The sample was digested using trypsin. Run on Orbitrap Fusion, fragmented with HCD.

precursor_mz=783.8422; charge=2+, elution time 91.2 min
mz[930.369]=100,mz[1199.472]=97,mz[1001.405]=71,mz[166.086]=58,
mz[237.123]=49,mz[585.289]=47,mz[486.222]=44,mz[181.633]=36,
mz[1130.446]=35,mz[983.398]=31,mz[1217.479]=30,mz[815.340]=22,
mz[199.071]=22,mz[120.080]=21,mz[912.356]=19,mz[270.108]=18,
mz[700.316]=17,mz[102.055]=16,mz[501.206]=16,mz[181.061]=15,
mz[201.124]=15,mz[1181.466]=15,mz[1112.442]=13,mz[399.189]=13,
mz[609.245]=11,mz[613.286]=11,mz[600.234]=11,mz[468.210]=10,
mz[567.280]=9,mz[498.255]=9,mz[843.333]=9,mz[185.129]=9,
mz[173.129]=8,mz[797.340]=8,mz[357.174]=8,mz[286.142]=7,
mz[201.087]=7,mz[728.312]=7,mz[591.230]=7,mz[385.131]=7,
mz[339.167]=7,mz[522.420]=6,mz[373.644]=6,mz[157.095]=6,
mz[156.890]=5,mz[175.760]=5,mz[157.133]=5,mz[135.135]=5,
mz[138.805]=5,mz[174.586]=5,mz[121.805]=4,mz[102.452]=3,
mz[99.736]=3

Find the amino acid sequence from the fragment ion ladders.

Since the precursor at m/z 783.8422 has charge 2+, its neutral mass is 1565.670 Da.

b ions read from the N-terminal end; the starting point is a proton (1.007):
b 286.142: +285.135 = a gap that fits E + R, or V + W (order open)
b 357.174: +71.032 = A
b 486.222: +129.048 = E
b 585.289: +99.067 = V
b 700.316: +115.027 = D
b 815.340: +115.024 = D
b 930.369: +115.029 = D
b 1001.405: +71.036 = A
b 1130.446: +129.041 = E
b 1217.479: +87.033 = S
Going from the last b ion to the whole peptide (MH+ minus water): 331.19 = residues left unassigned

These steps get as far as [285.135 Da]AEVDDDAES[331.19 Da], leaving the gaps open.

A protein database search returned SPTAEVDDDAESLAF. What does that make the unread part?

SPT weighs 285.132, for the gap of 285.135.
LAF weighs 331.190, for the gap of 331.19.
The whole peptide comes to 1565.673 Da, against 1565.670 measured.

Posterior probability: 99%
Peak identities: 930.369 (b9), 1199.472 (b12-H2O), 1001.405 (b10), 166.086 (y1), 237.123 (y2), 585.289 (b6), 486.222 (b5), 1130.446 (b11), 983.398 (b10-H2O), 1217.479 (b12), 815.340 (b8), 120.080 (imm(F)), 912.356 (b9-H2O), 700.316 (b7), 102.055 (imm(E)), 201.124 (int. SL), 1112.442 (b11-H2O), 399.189 (int. PTAE), 613.286 (int. PTAEVD), 468.210 (b5-H2O), 567.280 (b6-H2O), 498.255 (int. PTAEV), 185.129 (int. LA), 173.129 (int. SL-CO), 797.340 (b8-H2O), 357.174 (b4), 286.142 (b3), 201.087 (int. AE), 339.167 (b4-H2O), 157.095 (a2), 157.133 (int. LA-CO)